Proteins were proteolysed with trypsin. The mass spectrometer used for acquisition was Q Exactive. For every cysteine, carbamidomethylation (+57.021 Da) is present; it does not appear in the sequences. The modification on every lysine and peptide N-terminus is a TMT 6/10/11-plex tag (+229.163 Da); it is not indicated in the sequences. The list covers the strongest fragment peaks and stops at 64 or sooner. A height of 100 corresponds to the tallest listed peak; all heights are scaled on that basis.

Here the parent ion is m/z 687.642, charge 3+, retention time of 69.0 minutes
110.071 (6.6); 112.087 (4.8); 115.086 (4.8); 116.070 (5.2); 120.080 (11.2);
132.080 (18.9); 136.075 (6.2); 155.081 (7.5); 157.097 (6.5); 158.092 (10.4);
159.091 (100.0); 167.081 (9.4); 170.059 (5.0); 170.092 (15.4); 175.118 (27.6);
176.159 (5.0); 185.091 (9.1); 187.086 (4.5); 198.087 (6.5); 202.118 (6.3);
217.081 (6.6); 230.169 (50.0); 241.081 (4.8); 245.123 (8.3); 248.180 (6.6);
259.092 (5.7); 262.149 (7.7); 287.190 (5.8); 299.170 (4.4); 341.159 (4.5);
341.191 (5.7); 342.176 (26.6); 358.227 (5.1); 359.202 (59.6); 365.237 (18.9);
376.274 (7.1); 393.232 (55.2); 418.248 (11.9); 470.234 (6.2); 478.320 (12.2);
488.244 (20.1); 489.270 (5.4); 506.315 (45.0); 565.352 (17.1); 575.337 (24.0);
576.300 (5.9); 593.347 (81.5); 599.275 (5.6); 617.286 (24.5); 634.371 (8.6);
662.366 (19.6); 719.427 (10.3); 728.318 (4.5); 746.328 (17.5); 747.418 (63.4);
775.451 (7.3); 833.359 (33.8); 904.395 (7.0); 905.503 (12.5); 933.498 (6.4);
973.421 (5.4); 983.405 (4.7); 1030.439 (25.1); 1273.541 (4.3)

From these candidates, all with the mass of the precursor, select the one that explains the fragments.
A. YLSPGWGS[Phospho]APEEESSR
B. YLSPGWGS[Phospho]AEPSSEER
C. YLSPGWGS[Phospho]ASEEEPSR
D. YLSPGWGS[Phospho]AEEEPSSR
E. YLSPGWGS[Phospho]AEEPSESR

Option C, YLSPGWGS[Phospho]ASEEEPSR. Series b and y, matched ions: 9 for A, 8 for B, 13 for C, 9 for D and 9 for E.

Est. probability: 99%
Identified fragments:
- imm. R-NH3, 112.087
- imm. Y, 136.075
- int PG, 155.081
- int SP-CO, 157.097
- y1-NH3+, 158.092
- imm. W, 159.091
- int SP-H2O, 167.081
- y1+, 175.118
- int SP, 185.091
- int SE, 217.081
- cleaved tag, 230.169
- int EE-H2O, 241.081
- y2-NH3+, 245.123
- int EE, 259.092
- y2+, 262.149
- int PGW, 341.159
- y3-H2O+, 341.191
- y3-NH3+, 342.176
- y3+, 359.202
- a1+, 365.237
- b1+, 393.232
- y4-H2O+, 470.234
- a2+, 478.320
- y4+, 488.244
- b2+, 506.315
- a3+, 565.352
- b3-H2O+, 575.337
- b3+, 593.347
- y5-H2O+, 599.275
- y5+, 617.286
- a5+, 719.427
- y6-H2O+, 728.318
- y6+, 746.328
- b5+, 747.418
- y7+, 833.359
- y8+, 904.395
- a6+, 905.503
- b6+, 933.498
- y9-H3PO4+, 973.421
- y10-H3PO4+, 1030.439
- y12-H3PO4+, 1273.541